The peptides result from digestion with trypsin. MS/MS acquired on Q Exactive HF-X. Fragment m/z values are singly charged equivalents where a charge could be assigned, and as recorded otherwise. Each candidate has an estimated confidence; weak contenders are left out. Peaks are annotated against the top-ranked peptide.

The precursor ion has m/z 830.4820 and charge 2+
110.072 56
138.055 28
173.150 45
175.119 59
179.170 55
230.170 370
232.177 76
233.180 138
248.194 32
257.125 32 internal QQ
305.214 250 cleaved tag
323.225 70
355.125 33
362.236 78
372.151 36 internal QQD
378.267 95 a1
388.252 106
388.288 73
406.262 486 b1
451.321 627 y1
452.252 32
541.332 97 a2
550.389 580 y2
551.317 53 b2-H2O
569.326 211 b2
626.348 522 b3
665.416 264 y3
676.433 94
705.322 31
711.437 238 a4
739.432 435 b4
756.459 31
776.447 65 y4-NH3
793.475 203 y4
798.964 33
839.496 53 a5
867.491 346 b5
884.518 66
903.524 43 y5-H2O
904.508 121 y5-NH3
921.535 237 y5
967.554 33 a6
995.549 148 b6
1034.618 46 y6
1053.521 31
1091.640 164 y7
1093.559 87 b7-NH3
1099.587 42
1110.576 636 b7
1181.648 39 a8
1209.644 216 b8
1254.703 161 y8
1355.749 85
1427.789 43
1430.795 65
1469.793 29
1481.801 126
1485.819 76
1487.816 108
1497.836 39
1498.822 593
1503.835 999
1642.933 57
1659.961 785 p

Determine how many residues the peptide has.
The peptide is 9 residues long.

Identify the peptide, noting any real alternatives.
  [TMTpro]-TYGIQQDVK[TMTpro], 0.99

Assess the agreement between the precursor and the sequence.
We calculate m/z 830.4817, so the error is +0.3 ppm.

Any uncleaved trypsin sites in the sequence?
Count: 0.

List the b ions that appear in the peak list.
b1, b2, b3, b4, b5, b6, b7 and b8.